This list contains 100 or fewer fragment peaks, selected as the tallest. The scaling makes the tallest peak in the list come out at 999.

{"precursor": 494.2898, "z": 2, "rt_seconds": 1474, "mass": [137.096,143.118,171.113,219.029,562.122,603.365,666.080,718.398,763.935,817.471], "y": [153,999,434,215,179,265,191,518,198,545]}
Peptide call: GIVDIETLK, highly likely
Modifications: none
Molecular formula: C44H78N10O15
Share of listed intensity explained: 75%
Cleavages seen: 3 of 8
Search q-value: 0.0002
Protein: Toxic anion resistance protein (CPZ25_000255, A0A4P9C3D2)
Protein positions: 328-336
Protein's organism: Eubacterium maltosivorans
Precursor neutral mass: 986.565 Da
Residues whose order the peaks leave open: G1-I2, I5-K9
Explained peaks: [(143.118, "a2"), (171.113, "b2"), (603.365, "y5"), (718.398, "y6"), (817.471, "y7")]

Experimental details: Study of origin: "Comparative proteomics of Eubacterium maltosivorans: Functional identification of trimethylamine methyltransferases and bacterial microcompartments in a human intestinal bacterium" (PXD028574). The origin of the sample is Eubacterium maltosivorans. Experimental condition: material: cells; medium: basal medium with 2.5 g/L peptone and 2.5 g/L yeast extract; time: late exponential phase. The protease used was trypsin. Recorded with HCD fragmentation (instrument: Orbitrap Exploris 480).